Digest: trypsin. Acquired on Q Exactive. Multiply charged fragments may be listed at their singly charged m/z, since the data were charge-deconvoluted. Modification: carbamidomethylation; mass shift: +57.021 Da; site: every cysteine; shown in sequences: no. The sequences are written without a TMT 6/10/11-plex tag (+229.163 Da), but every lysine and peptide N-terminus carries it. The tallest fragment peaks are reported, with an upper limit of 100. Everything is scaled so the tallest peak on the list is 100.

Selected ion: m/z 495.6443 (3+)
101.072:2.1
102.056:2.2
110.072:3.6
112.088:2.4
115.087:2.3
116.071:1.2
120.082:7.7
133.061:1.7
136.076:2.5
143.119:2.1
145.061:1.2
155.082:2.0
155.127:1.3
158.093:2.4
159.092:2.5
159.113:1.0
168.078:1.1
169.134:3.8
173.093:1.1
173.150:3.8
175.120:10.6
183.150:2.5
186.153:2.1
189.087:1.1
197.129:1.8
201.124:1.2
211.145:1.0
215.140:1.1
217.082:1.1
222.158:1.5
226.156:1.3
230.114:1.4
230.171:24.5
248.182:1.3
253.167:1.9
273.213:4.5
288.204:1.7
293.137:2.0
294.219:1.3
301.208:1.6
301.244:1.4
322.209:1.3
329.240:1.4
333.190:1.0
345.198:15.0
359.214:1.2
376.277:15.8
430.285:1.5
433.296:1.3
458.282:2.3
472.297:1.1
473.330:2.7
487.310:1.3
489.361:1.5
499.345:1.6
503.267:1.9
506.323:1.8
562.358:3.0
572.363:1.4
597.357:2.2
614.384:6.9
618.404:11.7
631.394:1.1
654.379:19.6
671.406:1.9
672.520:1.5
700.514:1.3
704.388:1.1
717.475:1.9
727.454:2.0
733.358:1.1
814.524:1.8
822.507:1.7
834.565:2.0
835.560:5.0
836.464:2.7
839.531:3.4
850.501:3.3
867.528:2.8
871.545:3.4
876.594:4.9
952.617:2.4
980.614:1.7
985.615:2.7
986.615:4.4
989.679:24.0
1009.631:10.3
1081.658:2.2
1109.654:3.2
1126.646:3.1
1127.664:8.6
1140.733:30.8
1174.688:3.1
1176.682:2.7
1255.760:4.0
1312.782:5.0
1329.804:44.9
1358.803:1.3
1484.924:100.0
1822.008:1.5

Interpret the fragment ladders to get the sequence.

Precursor m/z 495.6443 at 3+ works out to 1483.911 Da neutral mass.

y ions in order from the C-terminus, measured from water plus a proton (19.018):
y1 376.277: +357.259 = K(+229.16)
y3 618.404: +242.127 = possibly E + L/I
y4 717.475: +99.071 = V
y5 814.524: +97.049 = P
y6 871.545: +57.021 = G
y8 1140.733: +269.188 = possibly L/I + R
From the final y ion to the whole peptide (MH+): 344.19 = D with the terminal +229.16

Start at 1.007 (a proton) and follow the b series from the N-terminus:
b1 345.198: +344.191 = D with the terminal +229.16
b2 458.282: +113.084 = L/I
b3 614.384: +156.102 = R
b4 671.406: +57.022 = G
b6 867.528: +196.122 = possibly P + V
b7 980.614: +113.086 = L/I
b8 1109.654: +129.040 = E
Delta mass, final b ion to full peptide (MH+ minus water): 357.25 = K(+229.16)

Peptide: DIRGPVLEK | calculated mass: 1483.913 Da. The ladders do not distinguish L from I.

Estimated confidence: high
Assigned peaks: imm. E at 102.056; imm. R-NH3 at 112.088; whole tag at 230.171; y2 2+ at 253.167; b1 at 345.198; y1 at 376.277; a2 at 430.285; b2 at 458.282; y2-H2O at 487.310; y8-NH3 2+ at 562.358; b3-NH3 at 597.357; b3 at 614.384; y3 at 618.404; b4-NH3 at 654.379; b4 at 671.406; y4 at 717.475; y5 at 814.524; a6 at 839.531; b6-NH3 at 850.501; b6 at 867.528; y6 at 871.545; a7 at 952.617; b7 at 980.614; y7-H2O at 1009.631; a8 at 1081.658; b8 at 1109.654; y8 at 1140.733; precursor at 1484.924